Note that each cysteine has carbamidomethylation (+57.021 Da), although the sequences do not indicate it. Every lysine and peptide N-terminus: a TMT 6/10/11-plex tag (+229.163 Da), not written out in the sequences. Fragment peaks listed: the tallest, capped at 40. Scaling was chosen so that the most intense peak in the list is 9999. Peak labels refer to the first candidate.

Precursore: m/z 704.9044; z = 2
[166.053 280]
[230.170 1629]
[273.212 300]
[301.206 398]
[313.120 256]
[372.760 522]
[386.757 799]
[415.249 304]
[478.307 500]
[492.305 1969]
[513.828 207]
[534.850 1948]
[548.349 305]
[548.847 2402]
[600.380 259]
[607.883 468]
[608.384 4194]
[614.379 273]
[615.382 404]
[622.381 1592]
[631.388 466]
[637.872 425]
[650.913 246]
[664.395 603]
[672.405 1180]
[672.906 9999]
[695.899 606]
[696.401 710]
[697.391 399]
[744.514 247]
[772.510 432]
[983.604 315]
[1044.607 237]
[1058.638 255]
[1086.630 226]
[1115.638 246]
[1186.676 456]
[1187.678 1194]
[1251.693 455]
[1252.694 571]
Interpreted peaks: 166.053: y1 +M(+15.99), 313.120: y2 +F, 301.206: b1 +A, 415.249: b2 +N, 772.510: b3 +K, 983.604: b5 +PN, 492.305: b5 2+, 548.847: b6 2+ +L, 622.381: b7 2+ +F, 1044.607: y7-CH4SO, 273.212: a1, 744.514: a3, 672.906: precursor-CH4SO 2+, 695.899: precursor-H2O 2+, 230.170: intact tag, 696.401: precursor-H2O 2+ iso1
Top candidate: ANKPNLFM(+15.99)
How sure: 99%
Modified residues: oxidation on M8
Elemental formula: C58[13C]8H107N13[15N]2O16S
Precursor error: -0.5 ppm
Neutral mass: 1407.794 Da
Order taken from the database: P4-N5

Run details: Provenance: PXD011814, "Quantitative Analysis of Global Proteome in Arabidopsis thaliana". Sample origin: Arabidopsis thaliana. The proteins had been digested by trypsin. These are HCD spectra acquired on Q Exactive.